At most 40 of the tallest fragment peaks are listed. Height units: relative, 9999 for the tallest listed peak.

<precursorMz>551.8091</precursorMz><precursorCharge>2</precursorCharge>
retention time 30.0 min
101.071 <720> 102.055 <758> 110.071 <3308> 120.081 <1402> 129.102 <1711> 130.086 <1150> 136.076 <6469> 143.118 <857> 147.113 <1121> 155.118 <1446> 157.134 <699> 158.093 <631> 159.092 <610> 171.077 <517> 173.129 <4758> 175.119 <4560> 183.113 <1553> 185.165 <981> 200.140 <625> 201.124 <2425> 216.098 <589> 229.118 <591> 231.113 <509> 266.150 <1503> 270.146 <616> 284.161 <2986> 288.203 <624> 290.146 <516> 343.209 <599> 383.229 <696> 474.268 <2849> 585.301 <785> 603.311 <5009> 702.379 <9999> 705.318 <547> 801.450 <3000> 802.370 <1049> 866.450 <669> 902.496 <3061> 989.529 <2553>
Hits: {"LSTVVEAIDR": 0.99}
Modified residues: none; Intensity explained: 62%; Backbone bonds with an ion: 8 of 9; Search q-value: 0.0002; Observed mass: 1101.604 Da; Cleavage: one end was not made by the enzyme; Stretches of unproven order: A7-I8
Peak annotations:
| m/z | ion |
|---|---|
| 175.119 | y1 |
| 290.146 | y2 |
| 474.268 | y4 |
| 603.311 | y5 |
| 702.379 | y6 |
| 801.450 | y7 |
| 902.496 | y8 |
| 989.529 | y9 |
| 201.124 | b2 |
| 158.093 | y1-NH3 |
| 585.301 | y5-H2O |
| 183.113 | b2-H2O |
| 284.161 | b3-H2O |
| 383.229 | b4-H2O |
| 173.129 | a2 |
| 229.118 | VE internal |
| 102.055 | Imm-E |

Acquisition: Proteolysis was carried out with trypsin. Fragmentation used: HCD.